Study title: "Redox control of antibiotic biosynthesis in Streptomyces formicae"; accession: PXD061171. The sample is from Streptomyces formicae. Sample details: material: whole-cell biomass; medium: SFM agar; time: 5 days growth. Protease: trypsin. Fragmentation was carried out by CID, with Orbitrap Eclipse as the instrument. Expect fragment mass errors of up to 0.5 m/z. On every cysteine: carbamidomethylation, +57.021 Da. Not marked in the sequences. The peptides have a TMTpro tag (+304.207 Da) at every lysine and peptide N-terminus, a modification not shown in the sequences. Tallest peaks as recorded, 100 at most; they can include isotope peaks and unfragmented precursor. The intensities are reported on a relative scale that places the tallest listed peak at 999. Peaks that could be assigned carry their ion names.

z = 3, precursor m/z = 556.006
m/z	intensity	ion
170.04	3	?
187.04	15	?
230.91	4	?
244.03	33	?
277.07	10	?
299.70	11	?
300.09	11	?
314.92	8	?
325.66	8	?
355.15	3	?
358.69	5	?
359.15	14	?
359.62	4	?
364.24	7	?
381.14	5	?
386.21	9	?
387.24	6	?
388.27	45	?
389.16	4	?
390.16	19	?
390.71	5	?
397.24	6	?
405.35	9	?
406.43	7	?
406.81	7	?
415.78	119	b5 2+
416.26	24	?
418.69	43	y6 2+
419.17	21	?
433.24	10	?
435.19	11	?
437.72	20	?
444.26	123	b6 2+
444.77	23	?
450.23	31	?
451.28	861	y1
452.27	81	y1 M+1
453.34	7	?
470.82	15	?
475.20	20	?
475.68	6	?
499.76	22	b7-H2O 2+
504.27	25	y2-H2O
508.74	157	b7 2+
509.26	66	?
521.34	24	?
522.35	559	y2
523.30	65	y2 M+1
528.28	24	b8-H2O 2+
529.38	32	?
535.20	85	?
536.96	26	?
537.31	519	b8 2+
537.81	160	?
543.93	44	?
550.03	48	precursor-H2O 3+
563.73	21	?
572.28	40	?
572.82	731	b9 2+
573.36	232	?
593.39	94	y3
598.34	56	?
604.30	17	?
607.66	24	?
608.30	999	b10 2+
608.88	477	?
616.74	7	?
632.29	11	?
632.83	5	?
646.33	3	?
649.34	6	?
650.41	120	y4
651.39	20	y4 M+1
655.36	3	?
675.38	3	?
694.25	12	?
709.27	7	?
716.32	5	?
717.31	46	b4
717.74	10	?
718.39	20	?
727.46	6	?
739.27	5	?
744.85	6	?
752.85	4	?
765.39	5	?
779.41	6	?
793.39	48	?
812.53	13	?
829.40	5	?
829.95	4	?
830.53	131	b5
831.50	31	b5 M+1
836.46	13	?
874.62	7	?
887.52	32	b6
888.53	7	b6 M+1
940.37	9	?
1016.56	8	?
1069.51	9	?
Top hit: AVELLGEGAAK [99%]
Bond coverage: 7 of 10
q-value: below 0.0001
Observed mass: 1664.996 Da